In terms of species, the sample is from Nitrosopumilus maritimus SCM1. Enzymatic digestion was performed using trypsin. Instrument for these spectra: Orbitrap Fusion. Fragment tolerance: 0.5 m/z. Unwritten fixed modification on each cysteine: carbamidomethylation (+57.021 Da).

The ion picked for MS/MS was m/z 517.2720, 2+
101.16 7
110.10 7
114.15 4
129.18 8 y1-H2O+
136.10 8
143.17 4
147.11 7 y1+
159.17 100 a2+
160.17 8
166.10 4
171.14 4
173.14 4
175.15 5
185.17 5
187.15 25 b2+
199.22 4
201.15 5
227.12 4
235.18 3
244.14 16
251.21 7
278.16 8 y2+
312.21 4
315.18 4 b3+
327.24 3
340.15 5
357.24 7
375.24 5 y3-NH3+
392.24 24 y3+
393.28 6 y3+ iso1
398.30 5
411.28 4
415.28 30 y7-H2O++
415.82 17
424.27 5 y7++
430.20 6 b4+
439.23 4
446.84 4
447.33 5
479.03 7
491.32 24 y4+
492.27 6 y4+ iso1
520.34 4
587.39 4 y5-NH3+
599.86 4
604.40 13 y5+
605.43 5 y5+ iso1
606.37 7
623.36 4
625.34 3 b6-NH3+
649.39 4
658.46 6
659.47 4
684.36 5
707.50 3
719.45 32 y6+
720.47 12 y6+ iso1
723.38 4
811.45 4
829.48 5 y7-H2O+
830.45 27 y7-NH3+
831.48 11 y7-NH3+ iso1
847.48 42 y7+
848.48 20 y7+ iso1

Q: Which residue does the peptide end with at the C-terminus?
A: Lysine, i.e. K.

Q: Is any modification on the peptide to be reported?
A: Modifications to report: none.

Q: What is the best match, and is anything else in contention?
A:
1. SVQDIVNMK, probability 99%

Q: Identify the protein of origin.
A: 3-methyl-2-oxobutanoate hydroxymethyltransferase (panB, A9A2T9), residues 4 to 12.

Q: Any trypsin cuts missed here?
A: Zero.

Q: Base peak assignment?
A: Assignment for m/z 159.17: a2+, i.e. the first 2 residues (SV), charge 1+, minus CO.